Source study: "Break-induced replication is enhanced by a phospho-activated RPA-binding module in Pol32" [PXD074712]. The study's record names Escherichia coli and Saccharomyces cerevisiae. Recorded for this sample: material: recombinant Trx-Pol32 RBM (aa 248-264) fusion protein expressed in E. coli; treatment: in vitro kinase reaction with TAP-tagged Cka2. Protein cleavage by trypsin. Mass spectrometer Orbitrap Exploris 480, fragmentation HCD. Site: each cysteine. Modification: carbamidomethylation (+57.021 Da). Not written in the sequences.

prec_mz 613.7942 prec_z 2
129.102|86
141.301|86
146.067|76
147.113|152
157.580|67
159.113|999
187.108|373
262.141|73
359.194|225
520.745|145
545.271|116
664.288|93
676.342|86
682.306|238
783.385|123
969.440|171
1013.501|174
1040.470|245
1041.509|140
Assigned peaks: 147.113 [y1+]; 262.141 [y2+]; 359.194 [y3+]; 545.271 [y4+]; 783.385 [y6+]; 969.440 [y8+]; 1040.470 [y9+]; 520.745 [y9++]; 187.108 [b2+]; 682.306 [b7+]; 129.102 [y1-H2O+]; 159.113 [a2+]
Call: SVAGEHTWPDK (0.99)
Mods: none; Calculated mass: 1225.5728 Da; Precursor error: +0.9 ppm; Matched intensity: 80%; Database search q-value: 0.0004; Protein: HTH-type transcriptional regulator CysB (cysB, P0A9F5); Residues: 82-92; Order taken from the database: S1-V2, G4-E5, H6-T7